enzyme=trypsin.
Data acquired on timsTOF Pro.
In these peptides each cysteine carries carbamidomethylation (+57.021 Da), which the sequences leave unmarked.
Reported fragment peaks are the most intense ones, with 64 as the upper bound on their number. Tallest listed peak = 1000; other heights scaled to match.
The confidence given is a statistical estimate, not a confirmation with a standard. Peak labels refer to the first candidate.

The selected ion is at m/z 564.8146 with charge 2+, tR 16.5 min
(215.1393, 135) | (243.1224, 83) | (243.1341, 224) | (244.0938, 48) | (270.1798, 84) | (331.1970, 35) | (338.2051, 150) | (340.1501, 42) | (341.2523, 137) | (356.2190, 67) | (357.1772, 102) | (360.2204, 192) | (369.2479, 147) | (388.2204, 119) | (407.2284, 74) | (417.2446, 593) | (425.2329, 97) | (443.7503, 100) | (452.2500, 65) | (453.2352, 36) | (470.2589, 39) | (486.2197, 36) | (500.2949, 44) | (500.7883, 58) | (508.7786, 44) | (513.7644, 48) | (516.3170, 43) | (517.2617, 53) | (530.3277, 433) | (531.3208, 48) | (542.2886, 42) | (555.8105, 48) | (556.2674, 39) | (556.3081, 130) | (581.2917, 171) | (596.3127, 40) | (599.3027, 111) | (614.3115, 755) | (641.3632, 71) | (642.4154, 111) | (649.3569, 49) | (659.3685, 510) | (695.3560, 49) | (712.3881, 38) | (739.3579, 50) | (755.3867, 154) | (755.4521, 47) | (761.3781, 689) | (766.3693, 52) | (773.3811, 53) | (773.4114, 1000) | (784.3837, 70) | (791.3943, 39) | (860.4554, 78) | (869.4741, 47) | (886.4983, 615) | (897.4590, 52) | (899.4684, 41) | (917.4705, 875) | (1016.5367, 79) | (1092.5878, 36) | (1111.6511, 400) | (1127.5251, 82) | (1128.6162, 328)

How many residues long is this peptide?
11 residues.

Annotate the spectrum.
360.22 y4 | 417.24 y5 +G | 530.33 y6 +I | 659.37 y7 +E | 773.41 y8 +N | 886.50 y9 +L | 443.75 y9(2+) | 500.29 y10(2+) +L | 243.13 b2 +EL | 356.22 b3 +L | 470.26 b4 +N | 599.30 b5 +E | 712.39 b6 +I | 641.36 y7-H2O | 869.47 y9-NH3 | 338.21 b3-H2O | 452.25 b4-H2O | 453.24 b4-NH3 | 581.29 b5-H2O | 695.36 b6-NH3 | 215.14 a2 | 555.81 parent-H2O(2+) | 556.31 parent-NH3(2+) | 1128.62 parent | 244.09 internal-NE | 357.18 internal-LNE

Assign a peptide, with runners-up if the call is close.
ELLNEIGGVGK
P(correct): 99%
Looks chimeric with: LVGVFPEGPSK, charge 2, m/z 565.32; its peaks: 270.18 b3 | 331.20 y3 | 369.25 b4 | 388.22 y4 | 516.32 b5 | 517.26 y5 | 614.31 y6 | 761.38 y7 | 917.47 y9 | 1016.54 y10